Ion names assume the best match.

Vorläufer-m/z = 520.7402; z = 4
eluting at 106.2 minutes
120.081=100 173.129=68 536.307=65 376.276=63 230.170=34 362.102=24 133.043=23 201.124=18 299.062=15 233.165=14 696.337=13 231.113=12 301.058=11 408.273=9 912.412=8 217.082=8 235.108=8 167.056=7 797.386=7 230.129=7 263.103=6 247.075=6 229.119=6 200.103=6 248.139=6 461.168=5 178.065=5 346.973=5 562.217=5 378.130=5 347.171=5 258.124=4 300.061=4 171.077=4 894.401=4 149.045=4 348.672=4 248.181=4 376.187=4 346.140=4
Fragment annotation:
376.276 y1
536.307 y2
696.337 y3
348.672 y3^2
797.386 y4
912.412 y5
201.124 b2
562.217 b5
894.401 y5-18
173.129 a2
200.103 internal-AQ
217.082 internal-DT
229.119 internal-LD
235.108 internal-DF-28
247.075 internal-MD
263.103 internal-DF
346.140 internal-VMD
347.171 internal-FAQ
362.102 internal-MDD
376.187 internal-FLD
378.130 internal-DDF
461.168 internal-VMDD
120.081 F immonium
133.043 C(cam) immonium
230.170 whole tag
Peptide call: TVMDDFAQFLDTC[Carbamidomethyl]C[Carbamidomethyl]K[TMT6plex], firm
Modifications: carbamidomethylation on C13, carbamidomethylation on C14 and a TMT 6/10/11-plex tag on K15; Molecular formula: C86[13C]4H139N20[15N]O29S3; Error: +0.1 ppm; Intensity explained: 82%; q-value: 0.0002; Source protein: Albumin (Alb, P07724); Species: Mus musculus

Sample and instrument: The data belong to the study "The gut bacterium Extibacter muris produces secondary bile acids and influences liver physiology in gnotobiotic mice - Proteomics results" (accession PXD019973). The biological material was derived from Mus musculus. Sample conditions: material: liver. The protease used was trypsin. The peptides were measured on Q Exactive HF.